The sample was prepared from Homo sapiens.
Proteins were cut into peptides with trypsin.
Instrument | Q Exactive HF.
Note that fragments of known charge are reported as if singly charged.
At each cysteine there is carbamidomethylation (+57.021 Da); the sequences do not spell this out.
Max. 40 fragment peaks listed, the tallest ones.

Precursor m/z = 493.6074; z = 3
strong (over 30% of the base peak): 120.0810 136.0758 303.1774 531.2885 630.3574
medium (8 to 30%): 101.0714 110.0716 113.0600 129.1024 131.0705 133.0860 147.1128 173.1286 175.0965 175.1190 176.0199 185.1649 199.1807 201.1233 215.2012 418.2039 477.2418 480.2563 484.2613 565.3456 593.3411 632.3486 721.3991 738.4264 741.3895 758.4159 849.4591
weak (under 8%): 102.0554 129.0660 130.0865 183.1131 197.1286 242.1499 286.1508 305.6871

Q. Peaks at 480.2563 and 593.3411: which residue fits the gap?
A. The difference is 113.0848, which corresponds to leucine or isoleucine (L/I), residue mass 113.0841.

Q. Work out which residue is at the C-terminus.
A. Arginine, written R.

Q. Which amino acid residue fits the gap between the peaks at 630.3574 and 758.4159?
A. Gap of 128.0585 observed, consistent with residue mass 128.0586 for glutamine (Q).

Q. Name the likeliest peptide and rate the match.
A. LQHTLQQVLDQR
Probability correct: 99%
Next best: n/a

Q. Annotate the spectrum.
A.
175.1190 → y1
303.1774 → y2
418.2039 → y3
531.2885 → y4
630.3574 → y5
758.4159 → y6
242.1499 → b2
480.2563 → b4
593.3411 → b5
721.3991 → b6
849.4591 → b7
286.1508 → y2-NH3
741.3895 → y6-NH3
565.3456 → a5
101.0714 → imm Q
110.0716 → imm H

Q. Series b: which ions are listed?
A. b2, b4, b5, b6 and b7.

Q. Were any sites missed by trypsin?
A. Missed cleavages: none.

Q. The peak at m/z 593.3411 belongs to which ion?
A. The ion observed at m/z 593.3411 is b5. It represents the first 5 residues (LQHTL), charge 1+.